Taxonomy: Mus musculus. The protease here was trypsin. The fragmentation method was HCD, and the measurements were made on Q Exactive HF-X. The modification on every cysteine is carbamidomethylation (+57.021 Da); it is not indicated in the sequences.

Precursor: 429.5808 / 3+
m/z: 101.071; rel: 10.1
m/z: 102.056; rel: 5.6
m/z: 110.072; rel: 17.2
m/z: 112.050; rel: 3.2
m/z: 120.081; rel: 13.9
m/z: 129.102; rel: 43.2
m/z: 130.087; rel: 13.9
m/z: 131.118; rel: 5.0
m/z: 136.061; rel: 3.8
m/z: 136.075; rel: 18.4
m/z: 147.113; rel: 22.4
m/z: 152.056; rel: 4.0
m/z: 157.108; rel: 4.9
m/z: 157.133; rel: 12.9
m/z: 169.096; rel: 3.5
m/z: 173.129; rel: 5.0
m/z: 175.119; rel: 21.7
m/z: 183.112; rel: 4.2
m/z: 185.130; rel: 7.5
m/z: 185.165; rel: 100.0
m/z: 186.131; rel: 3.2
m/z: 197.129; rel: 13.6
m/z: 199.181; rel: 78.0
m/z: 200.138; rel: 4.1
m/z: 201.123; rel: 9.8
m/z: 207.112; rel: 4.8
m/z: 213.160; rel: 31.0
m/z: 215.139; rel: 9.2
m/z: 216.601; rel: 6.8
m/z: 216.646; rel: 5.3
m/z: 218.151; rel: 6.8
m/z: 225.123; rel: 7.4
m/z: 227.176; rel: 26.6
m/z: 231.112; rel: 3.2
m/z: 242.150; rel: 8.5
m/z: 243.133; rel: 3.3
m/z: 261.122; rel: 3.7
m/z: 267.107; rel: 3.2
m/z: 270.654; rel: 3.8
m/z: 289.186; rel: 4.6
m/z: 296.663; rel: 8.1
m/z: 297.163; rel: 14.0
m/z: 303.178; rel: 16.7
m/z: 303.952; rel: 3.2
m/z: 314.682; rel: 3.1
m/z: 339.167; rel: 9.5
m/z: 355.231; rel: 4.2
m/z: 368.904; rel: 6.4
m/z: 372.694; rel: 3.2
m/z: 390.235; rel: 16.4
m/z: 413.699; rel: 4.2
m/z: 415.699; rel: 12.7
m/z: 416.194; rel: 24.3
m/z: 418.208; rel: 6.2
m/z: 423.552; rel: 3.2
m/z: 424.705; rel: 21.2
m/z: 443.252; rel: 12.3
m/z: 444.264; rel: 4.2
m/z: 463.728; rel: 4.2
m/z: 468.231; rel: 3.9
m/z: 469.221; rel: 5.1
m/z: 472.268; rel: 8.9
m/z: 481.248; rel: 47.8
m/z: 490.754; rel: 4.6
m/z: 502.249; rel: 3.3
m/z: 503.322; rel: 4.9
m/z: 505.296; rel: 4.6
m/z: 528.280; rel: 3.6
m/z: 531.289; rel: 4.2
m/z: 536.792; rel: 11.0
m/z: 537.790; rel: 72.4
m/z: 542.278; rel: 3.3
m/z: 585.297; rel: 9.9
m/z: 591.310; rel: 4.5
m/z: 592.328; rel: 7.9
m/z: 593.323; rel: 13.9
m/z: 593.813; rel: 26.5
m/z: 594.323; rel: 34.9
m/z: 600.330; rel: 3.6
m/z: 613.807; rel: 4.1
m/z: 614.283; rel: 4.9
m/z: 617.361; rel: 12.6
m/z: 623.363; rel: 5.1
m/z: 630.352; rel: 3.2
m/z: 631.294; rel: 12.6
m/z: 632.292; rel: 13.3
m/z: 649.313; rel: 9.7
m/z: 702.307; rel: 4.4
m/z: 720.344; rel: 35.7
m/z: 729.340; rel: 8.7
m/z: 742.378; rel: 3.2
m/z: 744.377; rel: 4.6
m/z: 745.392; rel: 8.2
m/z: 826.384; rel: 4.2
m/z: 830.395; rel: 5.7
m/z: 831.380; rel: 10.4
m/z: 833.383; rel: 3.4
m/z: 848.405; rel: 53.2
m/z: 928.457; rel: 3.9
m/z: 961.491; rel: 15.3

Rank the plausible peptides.
VIIIQACRGEK
ID confidence: 99%

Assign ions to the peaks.
185.17 -> a2+, 199.18 -> II-CO internal, 537.79 -> y9++, 848.41 -> y7+, 481.25 -> y8++, 129.10 -> y1-H2O+, 720.34 -> y6+, 213.16 -> b2+, 227.18 -> II internal, 416.19 -> y7-NH3++, 147.11 -> y1+, 424.71 -> y7++, 961.49 -> y8+, 130.09 -> y1-NH3+, 415.70 -> y7-H2O++, 631.29 -> y5-H2O+, 831.38 -> y7-NH3+, 101.07 -> imm Q, 649.31 -> y5+, 242.15 -> IQ internal, 830.40 -> y7-H2O+, 102.06 -> imm E, 355.23 -> IIQ internal

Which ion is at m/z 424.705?
You are looking at y7++ at m/z 424.705, which corresponds to the last 7 residues (QACRGEK), charge 2+.